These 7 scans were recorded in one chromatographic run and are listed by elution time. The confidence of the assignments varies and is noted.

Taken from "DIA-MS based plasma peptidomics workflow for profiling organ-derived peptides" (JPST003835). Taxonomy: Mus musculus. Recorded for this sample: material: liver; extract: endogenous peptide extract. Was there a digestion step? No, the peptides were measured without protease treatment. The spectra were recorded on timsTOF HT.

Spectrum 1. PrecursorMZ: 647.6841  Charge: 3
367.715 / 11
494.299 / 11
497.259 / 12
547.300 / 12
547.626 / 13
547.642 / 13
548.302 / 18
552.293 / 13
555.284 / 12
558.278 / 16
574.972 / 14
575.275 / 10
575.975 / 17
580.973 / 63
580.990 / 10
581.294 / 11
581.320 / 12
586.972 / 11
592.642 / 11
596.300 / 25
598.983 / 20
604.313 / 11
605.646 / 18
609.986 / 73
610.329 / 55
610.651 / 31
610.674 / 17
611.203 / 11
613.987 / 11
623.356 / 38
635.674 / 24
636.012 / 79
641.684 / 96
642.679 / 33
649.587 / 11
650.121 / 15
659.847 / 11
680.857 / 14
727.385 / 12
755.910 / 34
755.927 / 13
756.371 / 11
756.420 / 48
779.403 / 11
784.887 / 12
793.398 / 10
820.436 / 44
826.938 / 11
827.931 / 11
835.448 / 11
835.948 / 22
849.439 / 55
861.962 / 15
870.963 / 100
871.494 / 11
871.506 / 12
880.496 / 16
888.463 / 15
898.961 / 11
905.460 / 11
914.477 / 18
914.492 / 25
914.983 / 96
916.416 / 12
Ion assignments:
367.715,y6-NH3^2
580.973,y15^3
609.986,y16^3
623.356,y5
641.684,precursor-H2O^3
659.847,b12^2
755.910,y13^2
820.436,y14^2
849.439,b15^2
861.962,y15-H2O^2
870.963,y15^2
880.496,y7
914.477,y16^2
916.416,b9-NH3
Assignment: LSTESEKSAKEKELHPK (high)
Precursor mass error: +4.6 ppm
Protein: NADH dehydrogenase [ubiquinone] flavoprotein 3, mitochondrial (Ndufv3, Q8BK30)

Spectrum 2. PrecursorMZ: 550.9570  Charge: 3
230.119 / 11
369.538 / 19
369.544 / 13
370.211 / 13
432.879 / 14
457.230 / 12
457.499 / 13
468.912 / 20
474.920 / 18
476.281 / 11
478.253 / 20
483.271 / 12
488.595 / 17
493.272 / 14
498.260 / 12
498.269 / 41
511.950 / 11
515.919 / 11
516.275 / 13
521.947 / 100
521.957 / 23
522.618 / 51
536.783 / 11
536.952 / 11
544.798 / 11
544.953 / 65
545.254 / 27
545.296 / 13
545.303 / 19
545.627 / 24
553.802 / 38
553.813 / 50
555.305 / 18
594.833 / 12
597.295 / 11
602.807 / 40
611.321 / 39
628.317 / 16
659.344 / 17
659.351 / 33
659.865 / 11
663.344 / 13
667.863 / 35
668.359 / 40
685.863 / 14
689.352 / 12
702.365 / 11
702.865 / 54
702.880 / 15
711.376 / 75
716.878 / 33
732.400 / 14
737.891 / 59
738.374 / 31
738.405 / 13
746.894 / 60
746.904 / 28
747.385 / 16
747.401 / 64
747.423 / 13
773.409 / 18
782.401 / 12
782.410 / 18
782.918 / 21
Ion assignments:
476.281,y4
498.269,y14^3
521.947,y15^3
544.798,y10-H2O^2
544.953,precursor-H2O^3
545.254,b6
545.296,y10-NH3^2
545.303,y5-H2O
553.802,y10^2
602.807,y11-NH3^2
611.321,y11^2
659.344,y12-NH3^2
667.863,y12^2
668.359,y12^2 iso1
702.365,y13-H2O^2
702.865,y13-NH3^2
711.376,y13^2
716.878,b14^2
737.891,y14-H2O^2
738.374,y14-NH3^2
746.894,y14^2
747.401,y14^2 iso1
773.409,b15^2
782.410,y15^2
782.918,y15^2 iso1
Assignment: SAASIDGSRSRSRTLS (high)
Precursor mass error: +2.8 ppm
Protein: Protein NDRG2 (Ndrg2, Q9QYG0)

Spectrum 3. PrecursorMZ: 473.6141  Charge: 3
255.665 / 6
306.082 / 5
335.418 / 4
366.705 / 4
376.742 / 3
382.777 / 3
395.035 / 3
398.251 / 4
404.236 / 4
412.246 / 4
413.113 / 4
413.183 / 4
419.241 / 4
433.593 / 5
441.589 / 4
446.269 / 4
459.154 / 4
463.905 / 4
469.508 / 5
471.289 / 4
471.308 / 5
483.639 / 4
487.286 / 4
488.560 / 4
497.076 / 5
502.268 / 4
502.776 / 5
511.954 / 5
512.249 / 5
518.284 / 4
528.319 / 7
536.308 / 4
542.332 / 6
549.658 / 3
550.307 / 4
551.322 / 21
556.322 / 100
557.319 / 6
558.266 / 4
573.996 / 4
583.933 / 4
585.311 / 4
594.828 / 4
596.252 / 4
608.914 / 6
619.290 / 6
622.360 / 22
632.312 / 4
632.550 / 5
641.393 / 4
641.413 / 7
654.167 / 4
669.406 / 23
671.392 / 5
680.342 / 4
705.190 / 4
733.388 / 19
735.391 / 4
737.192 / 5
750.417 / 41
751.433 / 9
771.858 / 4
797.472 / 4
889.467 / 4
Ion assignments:
366.705,y7-H2O^2
398.251,b4
502.776,y10-NH3^2
550.307,b11-NH3^2
551.322,y5
556.322,b6
594.828,y12-NH3^2
622.360,y6
641.413,a7
669.406,b7
733.388,y7-NH3
750.417,y7
797.472,b8
Assignment: GRAITGIQAFTVGK (fairly high)
Precursor mass error: +11.5 ppm
Protein: Glutaryl-CoA dehydrogenase, mitochondrial (Gcdh, Q60759)

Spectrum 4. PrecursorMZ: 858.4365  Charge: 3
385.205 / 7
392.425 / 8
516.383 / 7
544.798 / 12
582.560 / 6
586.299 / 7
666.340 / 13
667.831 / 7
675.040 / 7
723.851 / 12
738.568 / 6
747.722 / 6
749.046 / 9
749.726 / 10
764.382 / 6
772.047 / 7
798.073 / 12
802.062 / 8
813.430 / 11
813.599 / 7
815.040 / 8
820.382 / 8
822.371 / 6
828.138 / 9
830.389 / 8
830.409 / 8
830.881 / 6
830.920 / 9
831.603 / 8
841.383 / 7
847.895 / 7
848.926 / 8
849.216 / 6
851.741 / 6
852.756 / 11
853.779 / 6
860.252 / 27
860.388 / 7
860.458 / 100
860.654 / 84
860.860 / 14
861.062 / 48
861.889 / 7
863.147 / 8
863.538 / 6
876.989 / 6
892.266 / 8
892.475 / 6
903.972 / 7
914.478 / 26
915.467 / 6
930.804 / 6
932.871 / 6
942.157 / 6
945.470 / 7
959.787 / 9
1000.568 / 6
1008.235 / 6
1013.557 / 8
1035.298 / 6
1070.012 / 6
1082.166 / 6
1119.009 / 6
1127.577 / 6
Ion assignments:
385.205,b4
544.798,b10^2
586.299,y4
666.340,b12^2
723.851,b13^2
813.430,y6
822.371,y14^2
830.409,b15^2
852.756,precursor-NH3^3
914.478,y7
1013.557,y8
1127.577,y9
Assignment: AVDVKRFNSANEDNVTQVRTFY (fairly high)
Precursor mass error: +8.0 ppm
Protein: Catalase (Cat, P24270)

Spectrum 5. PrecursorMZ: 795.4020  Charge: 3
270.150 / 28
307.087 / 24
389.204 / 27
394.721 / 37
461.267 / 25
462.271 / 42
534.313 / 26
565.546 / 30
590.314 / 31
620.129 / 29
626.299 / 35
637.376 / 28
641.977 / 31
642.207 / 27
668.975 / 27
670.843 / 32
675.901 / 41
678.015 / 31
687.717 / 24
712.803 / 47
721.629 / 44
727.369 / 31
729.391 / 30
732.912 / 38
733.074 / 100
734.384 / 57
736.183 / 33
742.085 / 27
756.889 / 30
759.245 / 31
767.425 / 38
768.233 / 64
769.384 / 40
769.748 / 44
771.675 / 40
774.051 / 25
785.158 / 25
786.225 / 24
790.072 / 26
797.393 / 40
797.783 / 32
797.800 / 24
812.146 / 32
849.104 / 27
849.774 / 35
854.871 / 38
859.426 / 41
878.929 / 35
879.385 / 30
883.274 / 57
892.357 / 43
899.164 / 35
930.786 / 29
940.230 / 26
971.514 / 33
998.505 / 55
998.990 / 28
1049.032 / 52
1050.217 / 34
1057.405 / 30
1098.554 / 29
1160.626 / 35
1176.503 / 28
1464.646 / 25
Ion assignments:
270.150,b3-H2O
389.204,b4
461.267,y8^2
998.505,y19^2
1049.032,y20^2
1098.554,y21^2
Assignment: STVTGESGSADTVRDPRGFAVKF (low)

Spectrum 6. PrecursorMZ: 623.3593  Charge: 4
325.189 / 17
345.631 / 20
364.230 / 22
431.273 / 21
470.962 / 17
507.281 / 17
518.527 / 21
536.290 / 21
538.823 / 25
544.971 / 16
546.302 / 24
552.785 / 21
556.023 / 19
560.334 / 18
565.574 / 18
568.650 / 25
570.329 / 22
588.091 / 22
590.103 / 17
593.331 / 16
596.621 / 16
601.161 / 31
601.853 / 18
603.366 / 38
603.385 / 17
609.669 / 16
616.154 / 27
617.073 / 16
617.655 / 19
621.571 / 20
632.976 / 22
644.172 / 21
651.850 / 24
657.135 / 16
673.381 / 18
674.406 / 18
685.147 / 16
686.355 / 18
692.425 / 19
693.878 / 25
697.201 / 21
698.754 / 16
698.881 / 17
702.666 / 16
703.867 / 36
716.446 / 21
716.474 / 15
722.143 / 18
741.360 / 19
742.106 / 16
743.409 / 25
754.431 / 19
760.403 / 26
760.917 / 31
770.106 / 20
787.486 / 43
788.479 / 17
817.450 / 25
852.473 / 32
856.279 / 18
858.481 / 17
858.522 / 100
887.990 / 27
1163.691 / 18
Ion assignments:
507.281,y13^3
544.971,y14^3
568.650,y15^3
603.366,b5
703.867,y12^2
716.446,b6
787.486,b7
852.473,y15^2
858.522,b8
887.990,y16^2
Assignment: LRYGLLAAILGDKTTKKLHEYS (fairly high)
Precursor mass error: +3.0 ppm
Protein: NADH dehydrogenase [ubiquinone] 1 alpha subcomplex subunit 10, mitochondrial (Ndufa10, Q99LC3)

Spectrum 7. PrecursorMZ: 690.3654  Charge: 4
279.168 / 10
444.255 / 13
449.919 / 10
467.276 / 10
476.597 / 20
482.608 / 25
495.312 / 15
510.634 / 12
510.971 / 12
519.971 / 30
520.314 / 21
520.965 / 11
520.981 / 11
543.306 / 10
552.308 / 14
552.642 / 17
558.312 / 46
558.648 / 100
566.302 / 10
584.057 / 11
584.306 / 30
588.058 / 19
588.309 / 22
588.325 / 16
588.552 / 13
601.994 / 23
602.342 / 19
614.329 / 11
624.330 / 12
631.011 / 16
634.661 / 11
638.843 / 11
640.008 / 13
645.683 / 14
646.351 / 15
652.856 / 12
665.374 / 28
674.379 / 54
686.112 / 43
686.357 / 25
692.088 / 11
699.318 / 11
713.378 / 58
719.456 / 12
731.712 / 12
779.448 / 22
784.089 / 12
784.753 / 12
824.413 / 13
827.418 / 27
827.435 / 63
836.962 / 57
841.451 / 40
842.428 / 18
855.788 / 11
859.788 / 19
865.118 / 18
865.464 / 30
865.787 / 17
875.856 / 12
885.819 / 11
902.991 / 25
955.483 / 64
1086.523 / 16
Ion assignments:
279.168,y2
449.919,b12^3
519.971,b14^3
558.312,b15^3
566.302,y4
601.994,b16^3
640.008,b17^3
665.374,b12-H2O^2
674.379,b12^2
686.112,precursor-NH3^4
686.357,precursor-NH3^4 iso1
699.318,PLDMNQ internal
713.378,y5
731.712,b19^3
779.448,b14^2
824.413,y6-NH3
827.435,b21^3
836.962,b15^2
841.451,y6
865.118,b22^3
955.483,y7
1086.523,y8
Assignment: REKLPVHKSGNTPLDMNQFRMLF (fairly high)
Precursor mass error: +4.3 ppm
Protein: Peroxisomal carnitine O-octanoyltransferase (Crot, Q9DC50)